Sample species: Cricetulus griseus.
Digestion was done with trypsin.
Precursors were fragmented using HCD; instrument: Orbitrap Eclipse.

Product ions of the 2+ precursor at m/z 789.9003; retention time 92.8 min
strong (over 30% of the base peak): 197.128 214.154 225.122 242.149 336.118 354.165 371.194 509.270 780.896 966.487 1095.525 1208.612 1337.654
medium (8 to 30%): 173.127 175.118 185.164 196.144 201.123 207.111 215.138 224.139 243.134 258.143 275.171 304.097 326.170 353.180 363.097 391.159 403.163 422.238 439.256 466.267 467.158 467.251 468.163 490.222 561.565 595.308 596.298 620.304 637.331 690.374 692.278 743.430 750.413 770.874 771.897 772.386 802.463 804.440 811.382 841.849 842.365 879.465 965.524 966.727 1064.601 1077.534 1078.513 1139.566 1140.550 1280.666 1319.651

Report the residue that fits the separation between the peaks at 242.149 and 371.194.
The difference is 129.045, which corresponds to glutamate (E), residue mass 129.043.

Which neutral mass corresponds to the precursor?
1577.786 Da, the result of (m/z minus 1.00728) times 2.

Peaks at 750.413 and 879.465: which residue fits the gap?
Gap of 129.052 observed, consistent with residue mass 129.043 for glutamate (E).

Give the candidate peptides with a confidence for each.
QLELESELQSFQK 0.99

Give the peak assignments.
214.154 = a(2)+; 215.138 = int LE-CO; 224.139 = b(2)-H2O+; 225.122 = b(2)-NH3+; 242.149 = b(2)+; 243.134 = int LE; 258.143 = y(2)-NH3+; 275.171 = y(2)+; 353.180 = b(3)-H2O+; 354.165 = b(3)-NH3+; 371.194 = b(3)+; 422.238 = y(3)+; 466.267 = b(4)-H2O+; 467.251 = b(4)-NH3+; 509.270 = y(4)+; 595.308 = b(5)-H2O+; 596.298 = b(5)-NH3+; 620.304 = y(5)-NH3+; 637.331 = y(5)+; 750.413 = y(6)+; 780.896 = precursor-H2O++; 811.382 = b(7)-H2O+; 879.465 = y(7)+; 966.487 = y(8)+; 1077.534 = y(9)-H2O+; 1078.513 = y(9)-NH3+; 1095.525 = y(9)+; 1139.566 = b(10)-H2O+; 1140.550 = b(10)-NH3+; 1208.612 = y(10)+; 1319.651 = y(11)-H2O+; 1337.654 = y(11)+

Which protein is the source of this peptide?
Kinesin-like protein KIF15 (H671_4g13212, A0A061I2E3), residues 667 to 679 (other genes whose proteins hold it: 2).

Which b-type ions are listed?
b2 and b3.

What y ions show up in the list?
y2, y3, y4, y5, y6, y7, y8, y9, y10 and y11.